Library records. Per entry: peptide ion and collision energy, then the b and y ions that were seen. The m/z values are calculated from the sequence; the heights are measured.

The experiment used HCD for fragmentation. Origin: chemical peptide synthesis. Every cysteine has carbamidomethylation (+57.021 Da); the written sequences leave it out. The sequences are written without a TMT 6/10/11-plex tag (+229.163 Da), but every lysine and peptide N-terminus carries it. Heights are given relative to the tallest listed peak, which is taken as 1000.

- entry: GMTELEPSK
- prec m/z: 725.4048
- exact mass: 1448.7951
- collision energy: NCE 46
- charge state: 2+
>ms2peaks
287.19=610 [b1]
376.28=290 [y1]
418.23=470 [b2]
463.31=150 [y2]
519.28=440 [b3]
560.36=490 [y3]
648.32=1000 [b4]
689.40=40 [y4]
761.41=180 [b5]
802.49=20 [y5]
890.45=90 [b6]
END

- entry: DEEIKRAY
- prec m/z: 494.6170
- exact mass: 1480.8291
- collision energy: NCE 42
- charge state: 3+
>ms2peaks
182.08=250 [y1]
253.12=80 [y2]
345.20=520 [b1]
383.74=30 [y4++]
409.22=90 [y3]
474.24=650 [b2]
504.81=140 [y6++]
537.32=490 [b5++]
569.33=400 [y7++]
603.28=1000 [b3]
716.37=180 [b4]
END

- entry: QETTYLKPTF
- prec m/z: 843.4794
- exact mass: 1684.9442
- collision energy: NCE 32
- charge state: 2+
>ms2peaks
267.13=30 [y2]
358.23=140 [b1]
364.19=70 [y3]
487.27=150 [b2]
588.32=80 [b3]
661.89=1000 [b7++]
689.37=120 [b4]
721.44=230 [y4]
760.94=190 [b9++]
852.43=260 [b5]
965.51=300 [b6]
997.59=80 [y6]
1098.64=70 [y7]
1199.69=90 [y8]
1322.77=70 [b7]
1328.73=90 [y9]
END

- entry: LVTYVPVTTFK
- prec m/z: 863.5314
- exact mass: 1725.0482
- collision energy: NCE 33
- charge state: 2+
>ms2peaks
343.25=440 [b1]
376.28=180 [y1]
442.32=380 [b2]
461.28=10 [y6++]
523.34=120 [y2]
543.37=310 [b3]
624.39=120 [y3]
706.43=530 [b4]
725.44=160 [y4]
805.50=740 [b5]
824.51=30 [y5]
902.55=10 [b6]
921.56=1000 [y6]
1001.62=40 [b7]
1020.63=140 [y7]
1102.67=20 [b8]
1183.69=70 [y8]
1284.74=140 [y9]
1383.81=80 [y10]
END

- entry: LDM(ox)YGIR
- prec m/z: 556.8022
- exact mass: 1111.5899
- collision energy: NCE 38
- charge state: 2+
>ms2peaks
175.12=1000 [y1]
288.20=30 [y2]
343.25=270 [b1]
345.22=70 [y3]
458.28=960 [b2]
508.29=150 [y4]
605.32=200 [b3]
655.32=110 [y5]
768.38=40 [b4]
770.35=30 [y6]
825.40=190 [b5]
938.49=30 [b6]
END

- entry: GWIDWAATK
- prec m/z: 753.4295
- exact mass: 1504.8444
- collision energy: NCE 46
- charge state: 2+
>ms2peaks
287.19=950 [b1]
376.28=250 [y1]
473.27=620 [b2]
477.32=190 [y2]
548.36=180 [y3]
586.36=160 [b3]
619.40=130 [y4]
701.38=1000 [b4]
805.48=70 [y5]
887.46=100 [b5]
920.50=20 [y6]
958.50=70 [b6]
1029.54=20 [b7]
END

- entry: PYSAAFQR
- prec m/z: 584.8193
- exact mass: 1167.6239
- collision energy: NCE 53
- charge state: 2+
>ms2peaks
175.12=1000 [y1]
303.18=130 [y2]
327.22=40 [b1]
450.25=50 [y3]
490.29=350 [b2]
521.28=60 [y4]
577.32=860 [b3]
592.32=50 [y5]
648.36=520 [b4]
679.35=50 [y6]
719.39=130 [b5]
842.42=30 [y7]
END

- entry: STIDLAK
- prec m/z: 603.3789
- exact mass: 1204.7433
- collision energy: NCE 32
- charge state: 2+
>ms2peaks
317.20=220 [b1]
376.28=1000 [y1]
418.25=170 [b2]
447.31=270 [y2]
531.33=170 [b3]
560.40=520 [y3]
646.36=660 [b4]
675.42=360 [y4]
759.45=160 [b5]
788.51=130 [y5]
830.48=180 [b6]
889.56=230 [y6]
END

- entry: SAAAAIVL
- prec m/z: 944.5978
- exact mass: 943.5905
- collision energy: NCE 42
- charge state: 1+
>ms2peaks
231.17=10 [y2]
317.20=340 [b1]
388.24=530 [b2]
459.28=860 [b3]
530.31=1000 [b4]
601.35=530 [b5]
714.43=50 [b6]
END

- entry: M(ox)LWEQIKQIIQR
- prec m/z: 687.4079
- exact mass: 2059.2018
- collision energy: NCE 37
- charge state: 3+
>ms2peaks
175.12=1000 [y1]
303.18=182 [y2]
377.21=182 [b1]
416.26=212 [y3]
490.29=151 [b2]
507.83=151 [y6++]
529.35=151 [y4]
564.38=151 [y7++]
628.41=545 [y8++]
657.40=333 [y5]
676.37=121 [b3]
692.93=212 [y9++]
702.41=151 [b7++]
766.44=273 [b8++]
785.97=576 [y10++]
805.41=121 [b4]
822.98=151 [b9++]
842.51=727 [y11++]
879.52=91 [b10++]
933.47=121 [b5]
943.55=91 [b11++]
1014.66=182 [y6]
1127.75=91 [y7]
1255.80=61 [y8]
1384.85=91 [y9]
1570.93=30 [y10]
END

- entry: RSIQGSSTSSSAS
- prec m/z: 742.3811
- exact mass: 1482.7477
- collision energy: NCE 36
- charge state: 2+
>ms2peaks
106.05=80 [y1]
177.09=190 [y2]
264.12=60 [y3]
429.75=70 [b6++]
473.27=140 [b7++]
523.79=260 [b8++]
567.31=650 [b9++]
586.39=70 [b3]
610.83=620 [b10++]
654.34=1000 [b11++]
689.86=350 [b12++]
714.45=160 [b4]
1046.58=90 [b8]
1133.61=120 [b9]
1220.64=80 [b10]
END

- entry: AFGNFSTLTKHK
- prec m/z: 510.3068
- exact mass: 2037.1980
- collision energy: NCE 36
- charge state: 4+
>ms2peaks
257.17=60 [y2++]
301.21=100 [b1]
324.55=30 [y4+++]
362.25=20 [y5+++]
376.28=210 [y1]
395.93=30 [y6+++]
424.94=30 [y7+++]
435.80=160 [y3++]
448.28=180 [b2]
473.96=20 [y8+++]
486.32=520 [y4++]
505.30=290 [b3]
513.33=230 [y2]
542.87=400 [y5++]
593.39=550 [y6++]
619.34=1000 [b4]
636.91=410 [y7++]
710.44=50 [y8++]
763.44=10 [b10++]
766.41=150 [b5]
853.44=60 [b6]
870.59=10 [y3]
954.49=40 [b7]
END

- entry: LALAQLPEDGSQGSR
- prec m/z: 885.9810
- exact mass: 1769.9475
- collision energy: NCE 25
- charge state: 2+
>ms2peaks
175.12=60 [y1]
262.15=10 [y2]
319.17=30 [y3]
343.25=340 [b1]
414.29=340 [b2]
447.23=20 [y4]
527.38=400 [b3]
534.26=20 [y5]
591.28=1000 [y6]
598.41=320 [b4]
706.31=130 [y7]
726.47=410 [b5]
835.35=20 [y8]
839.56=720 [b6]
932.41=680 [y9]
1045.49=180 [y10]
1065.65=70 [b8]
1173.55=140 [y11]
1180.68=380 [b9]
1244.59=220 [y12]
1324.73=10 [b11]
1357.67=120 [y13]
1428.71=180 [y14]
1596.84=20 [b14]
END

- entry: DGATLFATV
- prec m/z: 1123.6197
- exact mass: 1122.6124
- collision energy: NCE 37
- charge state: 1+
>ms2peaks
219.13=30 [y2]
345.20=300 [b1]
402.22=240 [b2]
473.26=550 [b3]
574.30=1000 [b4]
687.39=630 [b5]
834.46=360 [b6]
905.49=140 [b7]
1006.54=20 [b8]
END